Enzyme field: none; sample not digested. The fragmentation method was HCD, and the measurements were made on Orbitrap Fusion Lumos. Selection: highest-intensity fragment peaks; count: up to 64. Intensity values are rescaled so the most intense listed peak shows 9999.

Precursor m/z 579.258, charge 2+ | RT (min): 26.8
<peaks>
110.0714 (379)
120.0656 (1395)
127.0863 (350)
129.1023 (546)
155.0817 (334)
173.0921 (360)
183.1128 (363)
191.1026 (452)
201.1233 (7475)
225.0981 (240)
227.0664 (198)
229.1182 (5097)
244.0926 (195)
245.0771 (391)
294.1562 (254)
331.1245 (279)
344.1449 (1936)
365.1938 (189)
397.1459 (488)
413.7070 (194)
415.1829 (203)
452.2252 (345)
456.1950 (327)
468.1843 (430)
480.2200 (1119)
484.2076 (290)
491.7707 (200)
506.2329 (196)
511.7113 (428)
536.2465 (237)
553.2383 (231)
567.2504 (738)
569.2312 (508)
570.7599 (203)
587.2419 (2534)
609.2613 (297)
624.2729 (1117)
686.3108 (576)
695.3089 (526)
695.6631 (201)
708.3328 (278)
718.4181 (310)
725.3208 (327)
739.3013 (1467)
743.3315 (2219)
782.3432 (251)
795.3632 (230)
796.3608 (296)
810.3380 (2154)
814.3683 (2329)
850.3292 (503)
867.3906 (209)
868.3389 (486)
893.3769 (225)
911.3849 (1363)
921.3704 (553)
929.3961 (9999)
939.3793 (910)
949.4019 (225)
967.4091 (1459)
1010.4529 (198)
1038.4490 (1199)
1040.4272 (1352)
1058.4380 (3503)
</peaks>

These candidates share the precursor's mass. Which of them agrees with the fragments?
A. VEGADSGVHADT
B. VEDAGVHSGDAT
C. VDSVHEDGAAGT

Answer: B (VEDAGVHSGDAT). b and y ions matched in the spectrum: 6 for A, 16 for B and 4 for C.

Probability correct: 0.99
Identified fragments:
- 929.40: y10
- 201.12: a2
- 229.12: b2
- 1058.44: y11
- 587.24: y6
- 814.37: y9
- 743.33: y8
- 344.14: b3
- 967.41: b10
- 120.07: y1
- 911.38: y10-H2O
- 1040.43: y11-H2O
- 1038.45: b11
- 686.31: y7
- 569.23: y6-H2O
- 397.15: internal-HSGD
- 191.10: y2
- 245.08: internal-ED
- 110.07: Imm-H
- 173.09: y2-H2O
- 725.32: y8-H2O
- 456.20: y10-H2O^2+
- 796.36: y9-H2O
- 484.21: b10^2+
- 331.12: internal-SGDA
- 708.33: b7
- 294.16: internal-GVH
- 225.10: internal-HS
- 795.36: b8
- 949.40: b10-H2O
- 415.18: b4
- 227.07: internal-ED-H2O
- 1010.45: a11
- 244.09: internal-DAG
- 365.19: internal-AGVH